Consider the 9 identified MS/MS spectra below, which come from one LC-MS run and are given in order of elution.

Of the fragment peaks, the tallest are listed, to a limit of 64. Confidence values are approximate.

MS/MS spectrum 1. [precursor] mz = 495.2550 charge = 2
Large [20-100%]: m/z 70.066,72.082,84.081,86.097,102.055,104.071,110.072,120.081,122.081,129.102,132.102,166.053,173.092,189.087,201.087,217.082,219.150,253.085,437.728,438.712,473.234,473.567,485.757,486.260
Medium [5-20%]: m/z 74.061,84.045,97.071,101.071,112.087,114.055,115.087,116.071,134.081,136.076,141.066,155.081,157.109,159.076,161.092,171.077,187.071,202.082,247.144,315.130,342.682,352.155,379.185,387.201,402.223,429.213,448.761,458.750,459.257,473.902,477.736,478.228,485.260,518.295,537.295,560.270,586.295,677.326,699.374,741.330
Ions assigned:
- imm L/I, 86.097
- y1, 132.102
- imm E, 102.055
- y6²⁺, 402.223
- imm E-H2O, 84.045
- a2, 159.076
- b2, 187.071
- imm T, 74.061
- b6²⁺, 379.185
- imm R-NH3, 112.087
- y4, 518.295
Match: GEREERTL
Assignment confidence: strong, 85%
Error: +1.7 ppm | Protein's organism: Homo sapiens

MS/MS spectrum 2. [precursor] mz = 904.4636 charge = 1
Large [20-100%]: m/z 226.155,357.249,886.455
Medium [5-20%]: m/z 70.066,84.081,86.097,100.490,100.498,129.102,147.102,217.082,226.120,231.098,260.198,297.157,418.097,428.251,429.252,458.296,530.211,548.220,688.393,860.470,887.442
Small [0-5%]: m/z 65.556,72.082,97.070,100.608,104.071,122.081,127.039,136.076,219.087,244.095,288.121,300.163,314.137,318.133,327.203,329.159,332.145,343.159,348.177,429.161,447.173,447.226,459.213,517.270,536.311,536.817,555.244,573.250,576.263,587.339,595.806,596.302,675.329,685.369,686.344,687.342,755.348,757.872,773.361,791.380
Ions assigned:
- y3, 357.249
- PK internal, 226.155
- precursor-H2O, 886.455
- y4, 458.296
- y6, 688.393
- y2, 260.198
- imm P, 70.066
- imm L/I, 86.097
- ET internal, 231.098
- b5-H2O, 530.211
- precursor-NH3, 887.442
- b2, 217.082
- b5, 548.220
- imm K-NH3, 84.081
- b4-H2O, 429.161
- b4, 447.173
- TPK internal, 327.203
- b7, 773.361
- b7-H2O, 755.348
- TET internal, 332.145
- b3, 318.133
- TET-H2O internal, 314.137
- y5, 587.339
Match: SETETPKL
Assignment confidence: very strong, 99%
Error: +1.5 ppm | Protein's organism: Homo sapiens

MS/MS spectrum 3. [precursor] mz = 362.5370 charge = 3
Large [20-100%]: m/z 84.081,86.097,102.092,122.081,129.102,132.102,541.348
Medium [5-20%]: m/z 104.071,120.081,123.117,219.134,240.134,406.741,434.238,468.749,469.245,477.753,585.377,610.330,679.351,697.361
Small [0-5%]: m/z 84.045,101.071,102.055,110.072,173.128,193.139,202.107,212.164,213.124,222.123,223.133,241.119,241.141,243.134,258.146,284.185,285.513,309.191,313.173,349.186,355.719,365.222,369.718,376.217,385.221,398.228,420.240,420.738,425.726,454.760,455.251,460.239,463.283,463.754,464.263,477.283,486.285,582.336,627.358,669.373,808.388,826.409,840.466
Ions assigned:
- imm L/I, 86.097
- y1, 132.102
- imm K-NH3, 84.081
- b8²⁺, 477.753
- PNRLES internal, 697.361
- PNRLE internal, 610.330
- b2-H2O, 240.134
- b7²⁺, 434.238
- b8-H2O²⁺, 468.749
- b4, 469.245
- y2, 219.134
- imm E-H2O, 84.045
- imm E, 102.055
- b2, 258.146
- b7-NH3²⁺, 425.726
- b2-NH3, 241.119
- b6²⁺, 369.718
- LE internal, 243.134
- b5²⁺, 313.173
Match: KEPNRLESL
Assignment confidence: very strong, 99%
Error: +1.4 ppm | Protein's organism: Homo sapiens

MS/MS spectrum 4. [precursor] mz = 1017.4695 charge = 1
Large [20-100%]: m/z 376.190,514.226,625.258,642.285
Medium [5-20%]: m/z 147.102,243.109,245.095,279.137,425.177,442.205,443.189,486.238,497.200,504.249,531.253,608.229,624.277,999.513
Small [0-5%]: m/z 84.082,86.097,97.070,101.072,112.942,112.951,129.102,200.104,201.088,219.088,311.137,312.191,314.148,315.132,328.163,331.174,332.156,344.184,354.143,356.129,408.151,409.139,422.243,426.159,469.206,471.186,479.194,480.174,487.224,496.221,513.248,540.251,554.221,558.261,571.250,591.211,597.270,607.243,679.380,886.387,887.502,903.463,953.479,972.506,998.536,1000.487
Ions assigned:
- y3, 376.190
- b6, 642.285
- b5, 514.226
- b6-NH3, 625.258
- b4, 443.189
- NQ internal, 243.109
- PM[Oxidation] internal, 245.095
- y4-H2O, 486.238
- b5-NH3, 497.200
- y4, 504.249
- y2, 279.137
- NQAQ internal, 442.205
- b6-H2O, 624.277
- b4-H2O, 425.177
- y4-NH3, 487.224
- y3-CH4SO, 312.191
- b4-NH3, 426.159
- NQA internal, 314.148
- QAQ internal, 328.163
- b2, 201.088
- QA internal, 200.104
- b3, 315.132
- imm Q, 101.072
- y5-NH3, 558.261
- imm L/I, 86.097
Match: AENQAQPM[Oxidation]L
Assignment confidence: very strong, 99%
Error: +2.5 ppm | Protein's organism: Homo sapiens

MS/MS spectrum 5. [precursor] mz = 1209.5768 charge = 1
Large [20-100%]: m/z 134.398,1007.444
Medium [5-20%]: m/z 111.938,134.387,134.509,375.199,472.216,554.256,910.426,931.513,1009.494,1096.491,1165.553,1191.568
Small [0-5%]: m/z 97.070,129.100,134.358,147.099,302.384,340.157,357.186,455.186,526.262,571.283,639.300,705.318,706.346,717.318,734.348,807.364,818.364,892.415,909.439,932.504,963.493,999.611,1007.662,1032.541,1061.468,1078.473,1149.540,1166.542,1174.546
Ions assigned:
- b9, 1007.444
- y9, 1009.494
- precursor-H2O, 1191.568
- b4, 472.216
- b5-NH3, 554.256
- b10, 1078.473
- b5, 571.283
- b3, 357.186
- y6, 639.300
- b6-NH3, 717.318
- b7-NH3, 818.364
- b8, 892.415
- b6, 734.348
- a6, 706.346
Match: AERDVYTGDAL
Assignment confidence: very strong, 99%
Error: +1.8 ppm | Protein's organism: Homo sapiens

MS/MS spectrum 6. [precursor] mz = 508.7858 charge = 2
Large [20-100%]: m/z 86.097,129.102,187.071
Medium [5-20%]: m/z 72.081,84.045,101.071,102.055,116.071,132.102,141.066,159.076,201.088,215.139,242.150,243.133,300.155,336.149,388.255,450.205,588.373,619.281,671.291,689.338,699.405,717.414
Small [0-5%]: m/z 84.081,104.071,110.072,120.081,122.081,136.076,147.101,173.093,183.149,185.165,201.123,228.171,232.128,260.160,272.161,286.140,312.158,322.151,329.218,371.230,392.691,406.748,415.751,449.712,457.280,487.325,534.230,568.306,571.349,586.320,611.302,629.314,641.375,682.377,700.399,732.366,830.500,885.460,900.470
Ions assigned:
- imm L/I, 86.097
- b2, 187.071
- a2, 159.076
- y2-NH3, 243.133
- y1, 132.102
- imm V, 72.081
- y5, 588.373
- y6, 717.414
- y3, 388.255
- y6-H2O, 699.405
- imm Q, 101.071
- imm E, 102.055
- b3, 300.155
- y2-H2O, 242.150
- imm E-H2O, 84.045
- y2, 260.160
- b8, 885.460
- y7, 830.500
- y7-H2O²⁺, 406.748
- a3, 272.161
- imm K-NH3, 84.081
- y4, 487.325
- TVKQ internal, 457.280
- y5-NH3, 571.349
- VK internal, 228.171
- b6-H2O, 611.302
- y3-NH3, 371.230
- TVK internal, 329.218
- y7²⁺, 415.751
- TV internal, 201.123
- b6, 629.314
Match: GEIETVKQL
Assignment confidence: very strong, 99%
Error: +2.0 ppm | Protein's organism: Homo sapiens

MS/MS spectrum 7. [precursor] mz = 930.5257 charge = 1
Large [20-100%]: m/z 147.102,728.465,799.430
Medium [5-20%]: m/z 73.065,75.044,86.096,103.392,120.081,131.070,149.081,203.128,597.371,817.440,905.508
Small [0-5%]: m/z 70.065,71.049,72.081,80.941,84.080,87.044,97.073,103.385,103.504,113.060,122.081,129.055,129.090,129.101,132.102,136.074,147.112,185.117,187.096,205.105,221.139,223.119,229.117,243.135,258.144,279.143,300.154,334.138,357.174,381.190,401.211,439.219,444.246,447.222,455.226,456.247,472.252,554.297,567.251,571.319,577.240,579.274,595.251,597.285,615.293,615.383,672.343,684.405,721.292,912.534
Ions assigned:
- y6, 728.465
- b7, 799.430
- imm L/I, 86.096
- y5-H2O, 597.371
- y5, 615.383
- b5-NH3, 554.297
- b4-NH3, 455.226
- b4, 472.252
- imm V, 72.081
- y1, 132.102
- b6, 684.405
- y2-H2O, 229.117
- b5, 571.319
Match: SDLRVIDL
Assignment confidence: strong, 85%
Not ruled out: SIDRVLDI, very weak, 10%
Error: +0.2 ppm | Protein's organism: Homo sapiens

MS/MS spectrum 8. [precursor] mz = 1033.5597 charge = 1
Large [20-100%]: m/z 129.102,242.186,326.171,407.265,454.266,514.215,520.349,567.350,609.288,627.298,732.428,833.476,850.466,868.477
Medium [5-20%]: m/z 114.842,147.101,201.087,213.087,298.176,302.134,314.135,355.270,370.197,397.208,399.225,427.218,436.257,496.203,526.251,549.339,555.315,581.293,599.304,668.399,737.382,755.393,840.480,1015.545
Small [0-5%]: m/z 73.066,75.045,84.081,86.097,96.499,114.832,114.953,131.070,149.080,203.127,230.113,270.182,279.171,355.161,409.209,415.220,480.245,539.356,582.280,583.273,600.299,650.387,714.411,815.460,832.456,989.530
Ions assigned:
- b8, 868.477
- y3, 407.265
- PDIK internal, 454.266
- b6, 627.298
- y6, 732.428
- PDI internal, 326.171
- b6-H2O, 609.288
- y4, 520.349
- IK internal, 242.186
- b8-H2O, 850.466
- PDIKL internal, 567.350
- y7, 833.476
- b5, 514.215
- a6, 599.304
- PD internal, 213.087
- precursor-H2O, 1015.545
- b7, 755.393
- b3, 302.134
- b5-H2O, 496.203
- TPDI internal, 427.218
- a8, 840.480
- TPD internal, 314.135
- b7-H2O, 737.382
- b2, 201.087
- IKL internal, 355.270
- imm K-NH3, 84.081
- y2, 279.171
- imm L/I, 86.097
- y7-H2O, 815.460
Match: AETPDIKLF
Assignment confidence: very strong, 99%
Error: +3.2 ppm | Protein's organism: Homo sapiens

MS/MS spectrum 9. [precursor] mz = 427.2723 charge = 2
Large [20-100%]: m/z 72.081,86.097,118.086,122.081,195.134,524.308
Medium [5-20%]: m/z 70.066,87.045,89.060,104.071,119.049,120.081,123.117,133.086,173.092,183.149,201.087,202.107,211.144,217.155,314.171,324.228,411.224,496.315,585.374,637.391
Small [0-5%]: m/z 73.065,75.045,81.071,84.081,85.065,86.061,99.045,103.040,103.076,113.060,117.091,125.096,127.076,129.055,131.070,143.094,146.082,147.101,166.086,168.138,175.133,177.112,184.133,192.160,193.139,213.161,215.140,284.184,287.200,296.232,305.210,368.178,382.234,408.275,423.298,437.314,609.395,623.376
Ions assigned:
- imm V, 72.081
- y1, 118.086
- imm L/I, 86.097
- b5, 524.308
- y2, 217.155
- LPI internal, 324.228
- LP internal, 211.144
- b2, 201.087
- b6, 637.391
- b4, 411.224
- LP-CO internal, 183.149
- b3, 314.171
- imm P, 70.066
- a5, 496.315
- a2, 173.092
- a6, 609.395
- PIIV internal, 423.298
- IV internal, 213.161
- LPII internal, 437.314
Match: AELPIIVV
Assignment confidence: very strong, 98%
Error: -2.3 ppm | Protein's organism: Homo sapiens

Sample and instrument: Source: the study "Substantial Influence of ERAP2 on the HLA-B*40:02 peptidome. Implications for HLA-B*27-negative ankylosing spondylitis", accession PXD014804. Material from Homo sapiens was analysed. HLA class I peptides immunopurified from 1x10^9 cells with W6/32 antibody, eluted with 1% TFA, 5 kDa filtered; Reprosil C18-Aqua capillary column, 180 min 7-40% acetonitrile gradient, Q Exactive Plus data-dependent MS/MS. Recorded for this sample: strain: HMy2.C1R transfected with HLA-B*40:02; material: B lymphoblastoid cells; extract: HLA class I-bound peptides (W6/32 immunoaffinity, acid elution). The samples were not digested with a protease. Fragmentation was carried out by HCD.